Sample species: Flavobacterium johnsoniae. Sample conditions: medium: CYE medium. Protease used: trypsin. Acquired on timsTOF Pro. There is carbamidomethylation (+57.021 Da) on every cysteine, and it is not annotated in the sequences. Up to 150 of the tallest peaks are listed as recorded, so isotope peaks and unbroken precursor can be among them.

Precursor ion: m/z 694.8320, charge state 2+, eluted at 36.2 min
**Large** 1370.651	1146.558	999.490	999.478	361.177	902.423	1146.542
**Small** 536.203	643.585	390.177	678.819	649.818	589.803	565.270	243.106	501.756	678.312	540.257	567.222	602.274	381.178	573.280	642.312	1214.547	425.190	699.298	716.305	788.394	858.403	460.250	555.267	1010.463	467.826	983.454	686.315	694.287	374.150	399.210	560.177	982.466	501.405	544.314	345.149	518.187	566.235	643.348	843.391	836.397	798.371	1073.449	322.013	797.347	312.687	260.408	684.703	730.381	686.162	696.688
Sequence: QNFPNDVNVGER (0.99)
Modified residues: none
Formula: C58H89N19O21
Bond coverage: 8 of 11
Observed mass: 1387.649 Da
Peptide ends: one end was not made by the enzyme
What each peak is: 243.106 = b2, 361.177 = y3, 390.177 = b3, 460.250 = y4, 565.270 = y10-NH3 2+, 686.315 = prec-NH3 2+, 716.305 = b6, 788.394 = y7, 797.347 = b7-H2O, 902.423 = y8, 982.466 = y9-NH3, 999.490 = y9, 1010.463 = b9-H2O, 1146.558 = y10, 1214.547 = b11